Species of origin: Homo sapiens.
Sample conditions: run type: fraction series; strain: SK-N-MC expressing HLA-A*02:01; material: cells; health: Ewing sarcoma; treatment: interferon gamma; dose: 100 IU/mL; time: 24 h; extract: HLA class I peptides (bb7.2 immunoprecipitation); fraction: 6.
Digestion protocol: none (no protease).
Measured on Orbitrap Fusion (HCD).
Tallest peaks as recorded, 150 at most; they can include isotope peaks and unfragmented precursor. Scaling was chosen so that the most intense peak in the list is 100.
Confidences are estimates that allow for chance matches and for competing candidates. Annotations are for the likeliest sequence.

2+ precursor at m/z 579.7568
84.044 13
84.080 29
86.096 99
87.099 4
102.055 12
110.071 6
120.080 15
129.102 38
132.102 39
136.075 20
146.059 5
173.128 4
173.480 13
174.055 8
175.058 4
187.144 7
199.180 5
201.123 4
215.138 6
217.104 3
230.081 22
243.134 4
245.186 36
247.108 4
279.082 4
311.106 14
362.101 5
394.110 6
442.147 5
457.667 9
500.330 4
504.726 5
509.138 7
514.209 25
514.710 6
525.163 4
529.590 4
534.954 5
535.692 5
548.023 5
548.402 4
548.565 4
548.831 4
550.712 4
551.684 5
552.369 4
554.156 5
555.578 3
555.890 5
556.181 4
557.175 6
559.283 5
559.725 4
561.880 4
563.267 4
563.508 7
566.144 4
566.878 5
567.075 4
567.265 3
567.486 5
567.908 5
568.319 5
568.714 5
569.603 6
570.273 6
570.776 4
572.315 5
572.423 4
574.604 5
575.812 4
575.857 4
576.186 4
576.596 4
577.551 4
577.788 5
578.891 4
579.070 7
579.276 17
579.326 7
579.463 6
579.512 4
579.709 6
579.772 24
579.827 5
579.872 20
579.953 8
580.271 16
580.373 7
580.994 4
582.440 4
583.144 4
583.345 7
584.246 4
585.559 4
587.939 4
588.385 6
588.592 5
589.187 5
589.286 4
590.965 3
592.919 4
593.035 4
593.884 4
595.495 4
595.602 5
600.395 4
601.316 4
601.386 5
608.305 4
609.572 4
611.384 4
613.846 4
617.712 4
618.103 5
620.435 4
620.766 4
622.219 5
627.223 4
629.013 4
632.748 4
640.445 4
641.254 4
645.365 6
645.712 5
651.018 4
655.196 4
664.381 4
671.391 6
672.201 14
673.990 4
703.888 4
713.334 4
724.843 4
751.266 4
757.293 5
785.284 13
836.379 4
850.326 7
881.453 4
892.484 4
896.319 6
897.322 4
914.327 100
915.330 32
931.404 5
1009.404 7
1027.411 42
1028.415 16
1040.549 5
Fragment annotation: y1 at 132.102, y2 at 245.186, b2 at 311.106, b3 at 442.147, b4 at 557.175, b5 at 672.201, b6 at 785.284, b7 at 914.327, b8 at 1027.411, b2-CH4SO at 247.108, b7-CH4SO at 850.326, b7-H2O at 896.319, b8-H2O at 1009.404, a6 at 757.293, LE-CO internal at 215.138, LE internal at 243.134, M[Oxidation]M internal at 279.082, MDD internal at 362.101, M[Oxidation]MD internal at 394.110, M[Oxidation]MDD internal at 509.138, Imm-E-H2O at 84.044, Imm-L/I at 86.096, Imm-E at 102.055, Imm-Y at 136.075, Imm-L/I+i at 87.099, b7-H2O+i at 897.322, b7+i at 915.330, b8+i at 1028.415
Peptide call: YM[Oxidation]MDDLELI (95%)
PTMs: oxidation on M2
Backbone bonds with an ion: 7 of 8
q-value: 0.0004
Observed mass: 1157.499 Da